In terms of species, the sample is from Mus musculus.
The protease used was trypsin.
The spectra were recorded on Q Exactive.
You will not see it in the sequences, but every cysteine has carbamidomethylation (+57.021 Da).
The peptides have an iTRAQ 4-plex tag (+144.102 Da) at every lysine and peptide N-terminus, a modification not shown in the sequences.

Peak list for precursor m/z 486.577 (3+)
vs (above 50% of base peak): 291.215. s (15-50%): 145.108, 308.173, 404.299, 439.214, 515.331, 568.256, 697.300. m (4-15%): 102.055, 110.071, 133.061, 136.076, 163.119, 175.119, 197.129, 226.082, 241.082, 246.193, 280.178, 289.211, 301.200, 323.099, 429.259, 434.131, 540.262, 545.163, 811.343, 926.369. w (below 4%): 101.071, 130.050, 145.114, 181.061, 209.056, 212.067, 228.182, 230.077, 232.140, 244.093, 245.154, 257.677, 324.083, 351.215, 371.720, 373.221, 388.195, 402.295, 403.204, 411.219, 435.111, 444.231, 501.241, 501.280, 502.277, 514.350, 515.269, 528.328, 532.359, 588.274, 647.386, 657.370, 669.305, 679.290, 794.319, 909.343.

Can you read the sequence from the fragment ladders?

The precursor at m/z 486.577, charge 3+, has a neutral mass of 1456.709 Da.

Starting from water plus a proton (19.018), the y series reads from the C-terminus:
y1 291.215: +272.197 = K(+144.10)
y2 404.299: +113.084 = L/I
y3 532.359: +128.060 = Q
y4 647.386: +115.027 = D
From the end of the y ladder to the whole peptide (MH+): 810.33 = a gap, not read here

Series: b; read from: N-terminus; start: a proton (1.007):
b1 308.173: +307.166 = Y with the terminal +144.10
b2 439.214: +131.041 = M
b3 568.256: +129.042 = E
b4 697.300: +129.044 = E
b5 811.343: +114.043 = N
b6 926.369: +115.026 = D
From: last b ion; to: whole peptide (MH+ - H2O); difference: 513.34 = a gap, not read here

Result: YMEENDQLK, 1456.711 Da (calculated). The mass differences alone cannot distinguish L from I.

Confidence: secure
Interpreted peaks: 101.071 (imm. Q) | 102.055 (imm. E) | 136.076 (imm. Y) | 145.108 (whole tag) | 226.082 (internal EN-H2O) | 230.077 (internal ND) | 244.093 (internal EN) | 280.178 (a1) | 291.215 (y1) | 308.173 (b1) | 404.299 (y2) | 411.219 (a2) | 439.214 (b2) | 514.350 (y3-H2O) | 515.331 (y3-NH3) | 532.359 (y3) | 540.262 (a3) | 568.256 (b3) | 647.386 (y4) | 669.305 (a4) | 679.290 (b4-H2O) | 697.300 (b4) | 794.319 (b5-NH3) | 811.343 (b5) | 909.343 (b6-NH3) | 926.369 (b6)